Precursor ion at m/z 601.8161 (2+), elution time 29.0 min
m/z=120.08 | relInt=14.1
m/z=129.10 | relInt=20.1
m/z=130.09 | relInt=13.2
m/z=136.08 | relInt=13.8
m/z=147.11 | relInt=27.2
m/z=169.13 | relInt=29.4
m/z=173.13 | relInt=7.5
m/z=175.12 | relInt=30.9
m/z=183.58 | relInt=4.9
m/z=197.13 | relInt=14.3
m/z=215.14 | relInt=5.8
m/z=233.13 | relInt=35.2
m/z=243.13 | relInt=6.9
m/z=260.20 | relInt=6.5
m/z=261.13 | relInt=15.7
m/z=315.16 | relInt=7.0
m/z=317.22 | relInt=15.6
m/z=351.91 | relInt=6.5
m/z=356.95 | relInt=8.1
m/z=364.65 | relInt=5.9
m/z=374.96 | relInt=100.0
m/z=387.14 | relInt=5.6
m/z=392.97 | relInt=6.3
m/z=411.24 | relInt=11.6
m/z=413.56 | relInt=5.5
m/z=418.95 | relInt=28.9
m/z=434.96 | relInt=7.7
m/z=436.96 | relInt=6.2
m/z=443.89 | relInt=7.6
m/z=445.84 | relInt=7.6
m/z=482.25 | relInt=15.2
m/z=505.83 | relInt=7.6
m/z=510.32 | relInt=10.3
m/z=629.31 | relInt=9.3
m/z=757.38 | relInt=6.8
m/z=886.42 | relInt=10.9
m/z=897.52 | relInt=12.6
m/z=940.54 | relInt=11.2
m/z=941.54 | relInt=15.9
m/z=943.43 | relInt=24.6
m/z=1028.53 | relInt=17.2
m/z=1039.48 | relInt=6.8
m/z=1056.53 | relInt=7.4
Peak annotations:
  147.11 y1
  260.20 y2
  317.22 y3
  482.25 b5
  629.31 b6
  315.16 b6²⁺
  757.38 b7
  886.42 b8
  943.43 b9
  1056.53 b10
  129.10 y1-H2O
  130.09 y1-NH3
  1028.53 y10-H2O
  1039.48 b10-NH3
  120.08 Imm-F
Assignment: RGGPNFQEGLK
Assignment confidence: very high, 99%
Alternative assignments: none
Modifications: none
Formula: C52H83N17O16
Error: -2.3 ppm
Explained intensity: 32%
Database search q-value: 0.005
Observed mass: 1201.618 Da
Residues whose order the peaks leave open: R1-N5

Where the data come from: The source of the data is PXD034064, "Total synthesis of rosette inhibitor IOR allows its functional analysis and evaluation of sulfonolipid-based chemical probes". Proteins were digested with trypsin.